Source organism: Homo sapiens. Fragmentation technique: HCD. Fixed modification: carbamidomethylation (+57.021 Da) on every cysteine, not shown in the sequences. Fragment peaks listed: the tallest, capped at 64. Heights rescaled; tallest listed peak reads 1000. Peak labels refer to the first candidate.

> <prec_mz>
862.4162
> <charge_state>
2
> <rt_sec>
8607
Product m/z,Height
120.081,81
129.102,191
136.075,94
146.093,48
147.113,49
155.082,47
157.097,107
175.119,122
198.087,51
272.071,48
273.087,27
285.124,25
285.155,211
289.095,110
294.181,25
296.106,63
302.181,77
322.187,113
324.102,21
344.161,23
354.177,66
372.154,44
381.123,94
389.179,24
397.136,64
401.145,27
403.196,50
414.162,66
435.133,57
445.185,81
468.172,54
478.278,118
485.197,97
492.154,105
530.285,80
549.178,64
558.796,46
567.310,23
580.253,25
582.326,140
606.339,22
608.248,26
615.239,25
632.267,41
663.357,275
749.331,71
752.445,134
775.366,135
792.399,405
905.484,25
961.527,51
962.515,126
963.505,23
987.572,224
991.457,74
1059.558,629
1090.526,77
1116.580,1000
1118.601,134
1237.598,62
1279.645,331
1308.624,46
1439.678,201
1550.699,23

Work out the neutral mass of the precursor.
It is 1722.818 Da, since (m/z − 1.00728) × 2 gives that value.

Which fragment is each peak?
m/z 120.081: F immonium
m/z 129.102: a2
m/z 136.075: Y immonium
m/z 155.082: internal GP
m/z 157.097: b2
m/z 175.119: y1
m/z 285.155: b3
m/z 289.095: internal QC
m/z 296.106: internal CY-CO
m/z 322.187: y2
m/z 324.102: internal CY
m/z 372.154: internal EGQG
m/z 381.123: internal CYG
m/z 445.185: b4
m/z 478.278: y4
m/z 530.285: y10++
m/z 558.796: y11++
m/z 580.253: a5
m/z 606.339: y5
m/z 608.248: b5
m/z 663.357: y6
m/z 792.399: y7
m/z 905.484: y8
m/z 1059.558: y10
m/z 1116.580: y11
m/z 1279.645: y12
m/z 1439.678: y13
m/z 1550.699: y14-NH3

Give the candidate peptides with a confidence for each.
GVQCYGPGIEGQGVFR, probability 99%

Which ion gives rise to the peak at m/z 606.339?
The annotation at m/z 606.339 is y5, which stands for the last 5 residues (QGVFR), charge 1+.